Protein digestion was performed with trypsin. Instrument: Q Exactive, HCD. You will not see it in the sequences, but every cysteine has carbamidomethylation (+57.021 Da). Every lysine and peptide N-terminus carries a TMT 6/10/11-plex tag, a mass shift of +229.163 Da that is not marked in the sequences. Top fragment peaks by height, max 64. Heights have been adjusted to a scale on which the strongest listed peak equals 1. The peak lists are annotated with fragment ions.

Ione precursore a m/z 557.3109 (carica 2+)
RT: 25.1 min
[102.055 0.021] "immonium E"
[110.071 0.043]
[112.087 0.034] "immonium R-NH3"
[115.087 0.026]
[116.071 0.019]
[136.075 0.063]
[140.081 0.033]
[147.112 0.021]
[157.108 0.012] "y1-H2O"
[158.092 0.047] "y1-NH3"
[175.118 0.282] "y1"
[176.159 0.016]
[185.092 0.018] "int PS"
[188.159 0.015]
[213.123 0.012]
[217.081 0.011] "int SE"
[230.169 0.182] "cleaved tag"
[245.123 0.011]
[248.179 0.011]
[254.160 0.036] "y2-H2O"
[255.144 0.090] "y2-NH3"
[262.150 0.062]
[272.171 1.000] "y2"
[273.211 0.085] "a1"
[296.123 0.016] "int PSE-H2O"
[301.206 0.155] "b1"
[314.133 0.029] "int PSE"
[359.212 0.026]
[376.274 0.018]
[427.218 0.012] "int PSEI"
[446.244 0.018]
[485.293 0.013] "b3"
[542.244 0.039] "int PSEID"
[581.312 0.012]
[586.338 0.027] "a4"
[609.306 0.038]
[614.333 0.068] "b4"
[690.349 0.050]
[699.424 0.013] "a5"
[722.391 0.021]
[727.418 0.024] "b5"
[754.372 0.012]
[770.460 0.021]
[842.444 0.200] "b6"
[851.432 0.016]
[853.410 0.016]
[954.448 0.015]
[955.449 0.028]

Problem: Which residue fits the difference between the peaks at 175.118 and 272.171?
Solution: They sit 97.053 apart, and that matches proline (P) (residue mass 97.053).

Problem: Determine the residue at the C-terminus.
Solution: Arginine [R].

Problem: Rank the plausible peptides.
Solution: APSEIDPR (0.99)

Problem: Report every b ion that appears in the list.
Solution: b1, b3, b4, b5 and b6.

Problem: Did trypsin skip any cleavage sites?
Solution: No missed cleavages.

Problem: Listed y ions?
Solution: y1 and y2.